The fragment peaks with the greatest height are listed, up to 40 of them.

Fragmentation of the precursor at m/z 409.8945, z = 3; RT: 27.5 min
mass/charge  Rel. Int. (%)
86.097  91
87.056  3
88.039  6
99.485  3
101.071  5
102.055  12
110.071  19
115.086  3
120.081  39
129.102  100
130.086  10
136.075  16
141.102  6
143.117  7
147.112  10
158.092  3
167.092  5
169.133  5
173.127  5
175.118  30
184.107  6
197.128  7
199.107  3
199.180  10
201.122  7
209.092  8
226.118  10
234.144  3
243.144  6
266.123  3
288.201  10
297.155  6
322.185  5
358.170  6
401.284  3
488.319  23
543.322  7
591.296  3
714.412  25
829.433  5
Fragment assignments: y1 = 175.118, y2 = 288.201, y3 = 401.284, y4 = 488.319, y6 = 714.412, y7 = 829.433, y1-NH3 = 158.092, b5-H2O²⁺ = 297.155, a1 = 129.102, a2 = 243.144, internal SL-CO = 173.127, internal SL = 201.122, internal NKD = 358.170, immonium L/I = 86.097, immonium N = 87.056, immonium D = 88.039, immonium E = 102.055
Best candidate: [+57.0215]-VNKDPESLLR (60%); else VNK[+57.0215]DPESLLR (5%); else none of these (35%)
These differ only in where the modification sits.

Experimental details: In terms of species, the sample is from Phaeodactylum tricornutum. Sample conditions: material: cells. Digest: trypsin. Spectra were acquired on Q Exactive Plus.